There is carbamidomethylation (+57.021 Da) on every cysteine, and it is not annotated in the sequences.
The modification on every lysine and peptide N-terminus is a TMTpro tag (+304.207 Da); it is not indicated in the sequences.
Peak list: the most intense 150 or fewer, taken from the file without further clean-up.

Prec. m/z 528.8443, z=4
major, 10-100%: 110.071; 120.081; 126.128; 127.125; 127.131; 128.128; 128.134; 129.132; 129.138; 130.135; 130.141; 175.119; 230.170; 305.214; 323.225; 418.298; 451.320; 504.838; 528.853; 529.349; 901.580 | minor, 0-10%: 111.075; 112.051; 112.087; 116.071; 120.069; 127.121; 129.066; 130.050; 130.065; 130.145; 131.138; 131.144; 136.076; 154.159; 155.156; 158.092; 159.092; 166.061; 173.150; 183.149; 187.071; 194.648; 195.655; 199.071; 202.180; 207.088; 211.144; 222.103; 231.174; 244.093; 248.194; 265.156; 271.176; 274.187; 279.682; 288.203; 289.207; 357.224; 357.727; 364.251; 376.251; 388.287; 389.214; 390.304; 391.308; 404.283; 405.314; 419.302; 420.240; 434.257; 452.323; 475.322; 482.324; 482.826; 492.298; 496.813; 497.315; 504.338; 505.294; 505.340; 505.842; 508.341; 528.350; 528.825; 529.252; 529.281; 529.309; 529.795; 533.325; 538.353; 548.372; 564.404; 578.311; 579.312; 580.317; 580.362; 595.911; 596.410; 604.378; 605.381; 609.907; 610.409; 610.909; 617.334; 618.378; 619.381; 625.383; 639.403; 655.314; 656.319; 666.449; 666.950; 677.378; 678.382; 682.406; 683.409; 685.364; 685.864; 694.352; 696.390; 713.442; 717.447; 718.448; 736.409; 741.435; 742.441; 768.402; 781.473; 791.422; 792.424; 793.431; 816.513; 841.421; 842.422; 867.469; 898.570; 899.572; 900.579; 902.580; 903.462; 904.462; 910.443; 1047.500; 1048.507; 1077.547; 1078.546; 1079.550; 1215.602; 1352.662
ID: IASKPIIVGSSK
Estimated confidence: 0.99
Monoisotopic mass: 2111.3500 Da
Share of listed intensity explained: 63%
Bonds covered: 8 of 11
Annotated peaks:
reporter ion	126.128
reporter ion	127.121
reporter ion	127.125
reporter ion	127.131
reporter ion	128.128
reporter ion	128.134
reporter ion	129.132
reporter ion	129.138
reporter ion	130.135
reporter ion	130.141
reporter ion	130.145
reporter ion	131.138
reporter ion	131.144
tag ion	305.214
a1	390.304
a1+i	391.308
b1	418.298
b1+i	419.302
y1	451.320
y1+i	452.323
b4^2	504.838
b4^2+i	505.340
b4^2+2i	505.842
y2	538.353
a3	548.372
b6^2	609.907
b6^2+i	610.409
b6^2+2i	610.909
y3	625.383
b7^2	666.449
b7^2+i	666.950
y4	682.406
y4+i	683.409
y5	781.473

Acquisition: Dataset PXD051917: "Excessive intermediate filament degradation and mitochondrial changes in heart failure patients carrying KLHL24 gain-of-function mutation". Species of origin: Homo sapiens. Proteins were proteolysed with trypsin. The instrument in this experiment was Orbitrap Exploris 480; ions were fragmented by HCD.